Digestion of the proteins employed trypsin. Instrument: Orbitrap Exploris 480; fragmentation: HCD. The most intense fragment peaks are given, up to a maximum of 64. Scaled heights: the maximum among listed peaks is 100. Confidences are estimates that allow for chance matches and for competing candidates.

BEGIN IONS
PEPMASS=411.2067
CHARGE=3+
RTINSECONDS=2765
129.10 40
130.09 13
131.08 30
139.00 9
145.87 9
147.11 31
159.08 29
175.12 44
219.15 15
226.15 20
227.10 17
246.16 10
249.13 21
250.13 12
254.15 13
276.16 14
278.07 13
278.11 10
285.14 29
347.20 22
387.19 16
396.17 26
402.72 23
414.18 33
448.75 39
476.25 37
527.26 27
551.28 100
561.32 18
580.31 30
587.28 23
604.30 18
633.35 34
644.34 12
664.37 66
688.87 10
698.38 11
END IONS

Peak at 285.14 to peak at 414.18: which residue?
Here the gap is 129.04, a match for glutamate (E) with its residue mass of 129.04.

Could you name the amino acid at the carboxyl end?
R, that is, arginine.

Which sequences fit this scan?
{"HFEITQETAR": 0.99}

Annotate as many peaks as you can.
m/z 175.12: y1
m/z 246.16: y2
m/z 285.14: b2
m/z 347.20: y3
m/z 396.17: b3-H2O
m/z 414.18: b3
m/z 476.25: y4
m/z 527.26: b4
m/z 587.28: y5-NH3
m/z 604.30: y5

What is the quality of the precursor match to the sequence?
Theoretical m/z 411.2070; mass error -0.8 ppm.

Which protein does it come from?
GEM-interacting protein (Gmip, Q6PGG2), residues 934 to 943.

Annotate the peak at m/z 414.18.
m/z 414.18 = b3; the first 3 residues (HFE), charge 1+.